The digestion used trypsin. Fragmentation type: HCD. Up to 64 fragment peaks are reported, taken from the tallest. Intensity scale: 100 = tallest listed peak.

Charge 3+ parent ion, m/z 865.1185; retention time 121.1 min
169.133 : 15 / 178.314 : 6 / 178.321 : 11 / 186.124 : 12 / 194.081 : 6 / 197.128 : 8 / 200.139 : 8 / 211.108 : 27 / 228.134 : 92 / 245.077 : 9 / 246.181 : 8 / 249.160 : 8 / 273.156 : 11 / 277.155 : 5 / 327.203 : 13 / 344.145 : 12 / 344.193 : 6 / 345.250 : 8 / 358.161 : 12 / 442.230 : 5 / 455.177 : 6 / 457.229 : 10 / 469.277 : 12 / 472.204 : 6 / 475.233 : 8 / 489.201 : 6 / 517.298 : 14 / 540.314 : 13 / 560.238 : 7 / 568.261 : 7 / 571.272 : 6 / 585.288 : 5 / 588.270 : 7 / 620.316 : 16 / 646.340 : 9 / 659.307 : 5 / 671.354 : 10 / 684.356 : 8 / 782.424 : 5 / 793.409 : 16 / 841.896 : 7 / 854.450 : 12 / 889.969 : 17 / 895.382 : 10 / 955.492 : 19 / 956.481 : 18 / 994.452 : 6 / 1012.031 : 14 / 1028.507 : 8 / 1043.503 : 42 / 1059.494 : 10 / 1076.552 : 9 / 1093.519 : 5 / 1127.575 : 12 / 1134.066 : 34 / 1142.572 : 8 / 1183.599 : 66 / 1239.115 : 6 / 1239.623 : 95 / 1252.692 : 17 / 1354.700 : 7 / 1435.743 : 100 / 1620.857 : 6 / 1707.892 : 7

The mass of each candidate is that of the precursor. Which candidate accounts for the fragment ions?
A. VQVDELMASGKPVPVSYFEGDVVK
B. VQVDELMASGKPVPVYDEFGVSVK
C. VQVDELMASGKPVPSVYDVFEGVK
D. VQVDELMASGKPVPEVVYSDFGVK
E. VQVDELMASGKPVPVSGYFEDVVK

Candidate A, VQVDELMASGKPVPVSYFEGDVVK.

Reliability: fairly high, 90%
Marked peaks:
169.133	internal PV-CO
186.124	internal GK
197.128	internal PV
200.139	a(2)
211.108	b(2)-NH3
228.134	b(2)
245.077	internal DE
246.181	y(2)
273.156	internal SGK
327.203	b(3)
344.145	internal VDE
344.193	internal ASGK
345.250	y(3)
358.161	internal DEL
442.230	b(4)
457.229	internal VDEL
472.204	internal QVDE
489.201	internal DELM
517.298	y(5)
571.272	b(5)
620.316	y(11)++
646.340	y(6)
684.356	b(6)
782.424	y(14)++
793.409	y(7)
854.450	y(16)++
889.969	y(17)++
955.492	y(18)++
1012.031	y(19)++
1043.503	y(9)
1076.552	y(20)++
1134.066	y(21)++
1142.572	y(10)
1183.599	y(22)++
1239.115	y(23)-NH3++
1239.623	y(11)
1354.700	b(13)
1435.743	y(13)
1620.857	y(15)
1707.892	y(16)